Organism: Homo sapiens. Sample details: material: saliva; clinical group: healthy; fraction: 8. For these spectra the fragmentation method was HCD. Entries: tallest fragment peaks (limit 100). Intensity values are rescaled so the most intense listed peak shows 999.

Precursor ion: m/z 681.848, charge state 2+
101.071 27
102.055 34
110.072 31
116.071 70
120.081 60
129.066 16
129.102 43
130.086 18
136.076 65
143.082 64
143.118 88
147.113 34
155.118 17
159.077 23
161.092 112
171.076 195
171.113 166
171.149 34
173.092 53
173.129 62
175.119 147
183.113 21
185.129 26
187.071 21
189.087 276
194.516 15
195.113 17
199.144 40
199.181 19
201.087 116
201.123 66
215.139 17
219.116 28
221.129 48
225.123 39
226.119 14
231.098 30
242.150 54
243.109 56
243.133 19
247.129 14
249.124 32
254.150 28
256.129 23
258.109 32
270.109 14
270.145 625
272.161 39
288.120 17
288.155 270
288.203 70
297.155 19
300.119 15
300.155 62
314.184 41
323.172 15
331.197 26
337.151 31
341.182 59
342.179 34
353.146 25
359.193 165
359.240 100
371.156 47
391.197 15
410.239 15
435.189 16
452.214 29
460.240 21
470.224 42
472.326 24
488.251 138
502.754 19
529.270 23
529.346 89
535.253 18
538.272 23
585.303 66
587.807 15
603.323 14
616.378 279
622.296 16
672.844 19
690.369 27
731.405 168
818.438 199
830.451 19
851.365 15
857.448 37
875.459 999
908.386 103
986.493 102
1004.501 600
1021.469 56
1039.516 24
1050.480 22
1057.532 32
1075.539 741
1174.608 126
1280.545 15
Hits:
1. STVAEGSDSGLALR: 99%
Mods: none | Calculated monoisotopic mass: 1361.6787 Da | Share of listed intensity explained: 78% | Protein: Scavenger receptor cysteine-rich domain-containing protein DMBT1 (DMBT1, Q9UGM3) | Protein's organism: Homo sapiens | Precursor neutral mass: 1361.681 Da
Identified fragments:
- imm(E), 102.055
- int(VA-CO), 143.118
- int(EG-CO), 159.077
- a2, 161.092
- b2-H2O, 171.076
- int(VA), 171.113
- int(AE-CO), 173.092
- int(TV-CO), 173.129
- y1, 175.119
- int(TV-H2O), 183.113
- int(LA), 185.129
- int(EG), 187.071
- b2, 189.087
- int(AE), 201.087
- int(TV), 201.123
- int(GLA), 242.150
- int(TVA-H2O), 254.150
- int(AEG), 258.109
- b3-H2O, 270.145
- int(TVA), 272.161
- b3, 288.155
- y2, 288.203
- int(VAE), 300.155
- a4, 331.197
- b4-H2O, 341.182
- b4, 359.193
- y3, 359.240
- b5-H2O, 470.224
- y4, 472.326
- y10++, 502.754
- y11-H2O++, 529.270
- y5, 529.346
- y11++, 538.272
- y12++, 587.807
- y6, 616.378
- p-H2O++, 672.844
- y7, 731.405
- y8, 818.438
- y9-H2O, 857.448
- y9, 875.459
- y10-H2O, 986.493
- y10, 1004.501
- y11-H2O, 1057.532
- y11, 1075.539
- y12, 1174.608